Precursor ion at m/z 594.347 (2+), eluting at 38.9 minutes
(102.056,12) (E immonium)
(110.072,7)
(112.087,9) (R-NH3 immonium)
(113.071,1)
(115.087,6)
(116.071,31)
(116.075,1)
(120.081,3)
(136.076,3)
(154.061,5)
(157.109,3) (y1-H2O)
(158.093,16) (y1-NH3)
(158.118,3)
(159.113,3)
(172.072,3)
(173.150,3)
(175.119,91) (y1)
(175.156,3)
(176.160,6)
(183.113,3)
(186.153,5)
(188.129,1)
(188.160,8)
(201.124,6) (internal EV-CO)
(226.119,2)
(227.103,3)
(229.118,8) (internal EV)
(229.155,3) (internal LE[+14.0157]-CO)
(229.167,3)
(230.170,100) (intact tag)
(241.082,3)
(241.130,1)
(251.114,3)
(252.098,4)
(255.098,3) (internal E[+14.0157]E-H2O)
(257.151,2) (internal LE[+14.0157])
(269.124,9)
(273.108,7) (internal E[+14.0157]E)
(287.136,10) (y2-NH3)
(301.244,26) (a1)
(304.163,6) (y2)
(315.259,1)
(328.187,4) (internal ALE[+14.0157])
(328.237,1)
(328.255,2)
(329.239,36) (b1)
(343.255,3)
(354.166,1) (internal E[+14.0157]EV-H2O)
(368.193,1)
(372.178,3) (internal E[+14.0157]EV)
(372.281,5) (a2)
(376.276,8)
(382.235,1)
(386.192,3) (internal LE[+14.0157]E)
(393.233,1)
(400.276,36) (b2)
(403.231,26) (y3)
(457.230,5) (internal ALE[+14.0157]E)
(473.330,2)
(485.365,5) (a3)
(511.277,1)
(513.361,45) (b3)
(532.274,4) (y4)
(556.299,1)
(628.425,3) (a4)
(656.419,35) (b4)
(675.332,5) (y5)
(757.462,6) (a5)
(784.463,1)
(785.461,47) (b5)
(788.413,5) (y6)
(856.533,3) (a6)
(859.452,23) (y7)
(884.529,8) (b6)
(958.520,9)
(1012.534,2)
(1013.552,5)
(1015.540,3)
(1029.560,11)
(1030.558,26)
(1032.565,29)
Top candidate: [+229.1629]-VALE[+14.0157]EVER
Match probability: 0.90
Other possibilities: n/a
Elemental formula: C49[13C]4H91N12[15N]O17; Bond coverage: 7 of 7; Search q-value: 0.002; Measured neutral mass: 1186.679 Da; Order not fixed by the main ion series: none

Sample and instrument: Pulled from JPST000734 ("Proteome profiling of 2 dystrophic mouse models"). Species of origin: Mus musculus. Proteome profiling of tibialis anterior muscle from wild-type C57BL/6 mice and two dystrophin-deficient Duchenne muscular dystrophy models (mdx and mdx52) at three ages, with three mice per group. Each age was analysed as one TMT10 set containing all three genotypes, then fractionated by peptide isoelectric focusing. Sample conditions: strain: C57BL/6 background; material: tibialis anterior muscle; health: mixed: healthy and Duchenne muscular dystrophy models; time: 80 weeks of age; multiplexed genotypes: wild type, mdx, mdx52 (3 mice each); fraction: IEF fraction 57. Cleavage enzyme: trypsin. Acquisition: HCD on Q Exactive.